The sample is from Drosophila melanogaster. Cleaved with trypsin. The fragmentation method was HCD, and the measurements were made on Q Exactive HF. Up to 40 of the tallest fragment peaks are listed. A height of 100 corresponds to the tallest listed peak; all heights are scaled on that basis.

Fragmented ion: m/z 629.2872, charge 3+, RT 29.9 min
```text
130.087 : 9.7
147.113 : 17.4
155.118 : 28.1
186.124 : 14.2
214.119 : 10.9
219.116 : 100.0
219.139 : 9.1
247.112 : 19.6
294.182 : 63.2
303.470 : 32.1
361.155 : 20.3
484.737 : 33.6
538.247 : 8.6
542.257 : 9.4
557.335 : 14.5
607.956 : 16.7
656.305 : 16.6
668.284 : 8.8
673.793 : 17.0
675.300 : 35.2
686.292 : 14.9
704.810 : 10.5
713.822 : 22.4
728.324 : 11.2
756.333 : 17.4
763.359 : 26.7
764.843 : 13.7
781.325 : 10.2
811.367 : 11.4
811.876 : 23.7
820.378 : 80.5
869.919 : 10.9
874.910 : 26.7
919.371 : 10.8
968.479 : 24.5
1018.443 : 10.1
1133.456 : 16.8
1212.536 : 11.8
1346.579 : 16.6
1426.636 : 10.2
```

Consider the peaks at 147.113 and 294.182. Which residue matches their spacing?
A gap of 147.069 fits phenylalanine (F), residue mass 147.068.

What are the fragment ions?
  147.113 y1 +K
  294.182 y2 +F
  538.247 y4 +ED
  675.300 y5 +H
  968.479 y7 +HR
  484.737 y7++
  542.257 y8++ +D
  1212.536 y9 +E
  656.305 y10++ +V
  1426.636 y11 +D
  713.822 y11++
  763.359 y12++ +V
  820.378 y13++ +N
  869.919 y14++ +V
  247.112 b2 +M[Oxidation]V
  361.155 b3 +N
  130.087 y1-NH3
  704.810 y11-H2O++
  811.367 y13-H2O++
  811.876 y13-NH3++
  219.116 a2
  607.956 parent-CH4SO+++
  186.124 int. VN-CO
  214.119 int. VN

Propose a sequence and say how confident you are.
M[Oxidation]VNVDVEDHRHEDFK
Estimated probability: 99%

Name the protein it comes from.
GH01724p (p47, Q7K3Z3), residues 261 to 275.